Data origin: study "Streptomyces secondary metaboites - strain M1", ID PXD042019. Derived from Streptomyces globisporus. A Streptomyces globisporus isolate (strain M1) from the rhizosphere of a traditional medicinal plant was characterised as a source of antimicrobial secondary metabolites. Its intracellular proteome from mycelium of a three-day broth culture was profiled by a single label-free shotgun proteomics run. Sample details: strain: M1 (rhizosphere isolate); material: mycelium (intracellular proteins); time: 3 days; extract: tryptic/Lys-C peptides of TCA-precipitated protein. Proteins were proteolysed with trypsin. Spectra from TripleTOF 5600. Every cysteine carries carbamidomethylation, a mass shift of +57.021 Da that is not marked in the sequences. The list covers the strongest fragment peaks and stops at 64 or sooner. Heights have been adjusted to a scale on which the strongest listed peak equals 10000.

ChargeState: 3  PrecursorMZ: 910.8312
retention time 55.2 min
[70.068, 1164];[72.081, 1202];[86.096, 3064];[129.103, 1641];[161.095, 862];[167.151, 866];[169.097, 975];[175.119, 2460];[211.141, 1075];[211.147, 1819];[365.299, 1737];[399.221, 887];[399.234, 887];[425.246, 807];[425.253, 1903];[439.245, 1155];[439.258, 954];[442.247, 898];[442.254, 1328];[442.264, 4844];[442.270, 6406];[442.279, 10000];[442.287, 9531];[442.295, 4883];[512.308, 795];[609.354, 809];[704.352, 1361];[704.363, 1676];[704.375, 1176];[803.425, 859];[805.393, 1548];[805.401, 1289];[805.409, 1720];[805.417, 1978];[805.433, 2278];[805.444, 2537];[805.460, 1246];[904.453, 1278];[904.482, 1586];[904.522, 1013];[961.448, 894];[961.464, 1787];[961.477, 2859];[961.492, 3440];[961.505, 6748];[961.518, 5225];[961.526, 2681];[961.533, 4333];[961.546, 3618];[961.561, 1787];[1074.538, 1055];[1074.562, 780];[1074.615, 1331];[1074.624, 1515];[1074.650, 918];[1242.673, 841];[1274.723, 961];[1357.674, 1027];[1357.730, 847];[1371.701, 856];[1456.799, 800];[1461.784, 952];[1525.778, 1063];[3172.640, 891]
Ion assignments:
175.119  y(1)
442.279  y(4)
704.375  y(6)
805.417  y(7)
904.482  y(8)
961.505  y(9)
1074.615  y(10)
1274.723  y(12)
399.221  b(4)
512.308  b(5)
1242.673  b(11)
1357.674  b(12)
425.253  y(4)-NH3
1525.778  b(14)-H2O
161.095  a(2)
439.258  internal-PLLD
70.068  imm. P
72.081  imm. V
86.096  imm. L/I
Assignment: TSPLLDNPYKLDVSLLGVTFDPAVR - confident, 99%
Mods: none; Chemical formula: C125H200N30O38; Monoisotopic mass: 2729.4640 Da; Share of listed intensity explained: 30%; Protein: Serine protease (Putative secreted protein) (SGL43_01589, A0ABM9GSZ0); Protein positions: 877-901; Protein's organism: Streptomyces globisporus; Measured neutral mass: 2729.472 Da; Order not shown by the fragments: T1-L4, D6-L11, S14-L15, F20-D21, P22-V24